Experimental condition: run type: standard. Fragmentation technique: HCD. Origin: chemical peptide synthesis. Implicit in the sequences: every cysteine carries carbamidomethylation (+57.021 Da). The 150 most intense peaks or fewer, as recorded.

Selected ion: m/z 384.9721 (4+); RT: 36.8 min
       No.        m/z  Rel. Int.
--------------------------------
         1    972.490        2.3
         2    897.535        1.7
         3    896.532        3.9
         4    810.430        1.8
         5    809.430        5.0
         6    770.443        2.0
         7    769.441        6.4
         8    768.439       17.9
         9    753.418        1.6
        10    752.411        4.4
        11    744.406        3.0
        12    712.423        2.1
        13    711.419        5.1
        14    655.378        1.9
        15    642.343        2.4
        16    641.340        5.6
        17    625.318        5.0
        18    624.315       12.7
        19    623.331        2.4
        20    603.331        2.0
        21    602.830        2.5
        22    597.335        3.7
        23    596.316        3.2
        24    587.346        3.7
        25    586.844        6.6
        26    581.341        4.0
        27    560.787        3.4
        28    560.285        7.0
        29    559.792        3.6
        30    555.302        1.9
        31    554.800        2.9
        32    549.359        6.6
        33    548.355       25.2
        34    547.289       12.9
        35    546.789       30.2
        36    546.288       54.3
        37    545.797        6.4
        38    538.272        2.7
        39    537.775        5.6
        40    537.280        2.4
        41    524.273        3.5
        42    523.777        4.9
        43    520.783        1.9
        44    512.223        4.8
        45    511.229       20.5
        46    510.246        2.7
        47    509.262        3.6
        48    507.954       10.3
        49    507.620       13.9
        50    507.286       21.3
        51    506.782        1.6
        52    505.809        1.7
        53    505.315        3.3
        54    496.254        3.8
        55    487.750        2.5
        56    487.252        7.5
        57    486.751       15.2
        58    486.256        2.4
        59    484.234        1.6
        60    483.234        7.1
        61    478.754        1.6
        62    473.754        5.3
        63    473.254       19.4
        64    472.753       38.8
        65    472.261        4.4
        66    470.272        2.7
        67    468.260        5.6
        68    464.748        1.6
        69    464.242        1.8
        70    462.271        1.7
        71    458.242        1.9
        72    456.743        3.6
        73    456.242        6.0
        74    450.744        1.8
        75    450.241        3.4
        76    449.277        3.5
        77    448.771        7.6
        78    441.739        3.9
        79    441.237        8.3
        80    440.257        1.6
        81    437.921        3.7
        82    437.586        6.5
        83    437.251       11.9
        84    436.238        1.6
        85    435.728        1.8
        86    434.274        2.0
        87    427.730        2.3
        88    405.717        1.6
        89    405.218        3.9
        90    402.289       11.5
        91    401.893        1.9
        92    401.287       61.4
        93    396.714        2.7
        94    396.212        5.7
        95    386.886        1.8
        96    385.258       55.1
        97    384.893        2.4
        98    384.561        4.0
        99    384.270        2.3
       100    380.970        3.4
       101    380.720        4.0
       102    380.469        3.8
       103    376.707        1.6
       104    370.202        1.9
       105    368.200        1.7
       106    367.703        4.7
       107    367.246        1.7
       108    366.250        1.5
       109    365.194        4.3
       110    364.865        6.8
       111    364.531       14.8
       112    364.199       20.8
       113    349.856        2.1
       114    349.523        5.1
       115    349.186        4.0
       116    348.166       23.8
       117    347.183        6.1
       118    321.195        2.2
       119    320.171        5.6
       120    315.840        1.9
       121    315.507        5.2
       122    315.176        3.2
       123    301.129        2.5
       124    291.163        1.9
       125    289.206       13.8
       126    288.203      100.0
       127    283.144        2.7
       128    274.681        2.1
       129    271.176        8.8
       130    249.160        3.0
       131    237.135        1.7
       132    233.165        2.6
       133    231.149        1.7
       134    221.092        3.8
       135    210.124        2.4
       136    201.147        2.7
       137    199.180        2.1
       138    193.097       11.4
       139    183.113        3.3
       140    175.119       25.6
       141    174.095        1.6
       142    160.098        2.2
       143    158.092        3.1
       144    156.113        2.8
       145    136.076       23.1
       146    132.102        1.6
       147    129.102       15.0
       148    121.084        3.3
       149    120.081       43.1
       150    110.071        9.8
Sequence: QVHYLKGYFLLR
Probability correct: 0.99
Molecular formula: C75H113N19O16
Monoisotopic mass: 1535.8613 Da
Precursor error: -1.3 ppm
Share of listed intensity explained: 54%
Measured neutral mass: 1535.859 Da
Peak identities: H immonium 110.071, F immonium 120.081, F immonium isotope 121.084, Y immonium 136.076, y1-NH3 158.092, b3-H2O²⁺ 174.095, y1 175.119, int GY-CO 193.097, y3²⁺ 201.147, b2-H2O 210.124, int GY 221.092, int VH 237.135, y2-NH3 271.176, y4²⁺ 274.681, y2 288.203, y2 isotope 289.206, int HY 301.129, b3-H2O 347.183, b3-NH3 348.166, int KGY 349.186, b3 365.194, b6-NH3²⁺ 376.707, prec-H2O⁴⁺ 380.469, prec-NH3⁴⁺ 380.720, prec-NH3⁴⁺ isotope 380.970, y3 401.287, y3 isotope 402.289, b7-NH3²⁺ 405.218, b7-NH3²⁺ isotope 405.717, y10³⁺ 437.251, y10³⁺ isotope 437.586, y10³⁺ 2nd isotope 437.921, y7-NH3²⁺ 440.257, y7²⁺ 448.771, y7²⁺ isotope 449.277, int YLKG 462.271, y11³⁺ 470.272, b8-H2O²⁺ 486.256, b8-NH3²⁺ 486.751, b8-NH3²⁺ isotope 487.252, b8-NH3²⁺ 2nd isotope 487.750, int KGYF 496.254, y8²⁺ 505.315, b4-H2O 510.246, b4-NH3 511.229, y4 548.355, y4 isotope 549.359, b9-H2O²⁺ 559.792, b9-NH3²⁺ 560.285, b9-NH3²⁺ isotope 560.787, y9²⁺ 586.844, y9²⁺ isotope 587.346, b5-H2O 623.331, b5-NH3 624.315, b5-NH3 isotope 625.318, b5 641.340, b5 isotope 642.343, y10²⁺ 655.378, y5 711.419, y5 isotope 712.423, b6-NH3 752.411, b6-NH3 isotope 753.418, y6 768.439, y6 isotope 769.441, y6 2nd isotope 770.443, b7-NH3 809.430, b7-NH3 isotope 810.430, y7 896.532, y7 isotope 897.535, b8-NH3 972.490